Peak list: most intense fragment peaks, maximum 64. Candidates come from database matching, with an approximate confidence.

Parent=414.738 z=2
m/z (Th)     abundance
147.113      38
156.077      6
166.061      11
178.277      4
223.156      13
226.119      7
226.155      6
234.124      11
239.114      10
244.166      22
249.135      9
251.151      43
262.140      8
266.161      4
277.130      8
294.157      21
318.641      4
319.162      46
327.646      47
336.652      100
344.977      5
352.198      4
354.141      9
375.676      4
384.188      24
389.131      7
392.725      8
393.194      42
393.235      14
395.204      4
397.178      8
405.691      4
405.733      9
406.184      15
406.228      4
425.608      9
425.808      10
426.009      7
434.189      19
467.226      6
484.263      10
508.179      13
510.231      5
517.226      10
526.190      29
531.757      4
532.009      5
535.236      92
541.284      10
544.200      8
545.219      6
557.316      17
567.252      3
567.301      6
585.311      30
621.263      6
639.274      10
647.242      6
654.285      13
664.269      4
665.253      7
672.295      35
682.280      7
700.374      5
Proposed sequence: unknown
Neutral mass: 827.461 Da

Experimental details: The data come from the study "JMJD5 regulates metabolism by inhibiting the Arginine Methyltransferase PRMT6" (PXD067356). Organisms in this study: Homo sapiens and Mus musculus. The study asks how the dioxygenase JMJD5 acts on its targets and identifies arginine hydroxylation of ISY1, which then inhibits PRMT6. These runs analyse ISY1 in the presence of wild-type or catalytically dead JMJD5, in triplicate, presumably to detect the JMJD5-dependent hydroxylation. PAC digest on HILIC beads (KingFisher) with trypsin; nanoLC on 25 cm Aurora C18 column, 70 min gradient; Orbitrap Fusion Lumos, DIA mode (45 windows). Recorded for this sample: genotype: JMJD5 catalytically dead mutant. enzyme=trypsin. The fragmentation method was HCD, and the measurements were made on Orbitrap Fusion Lumos.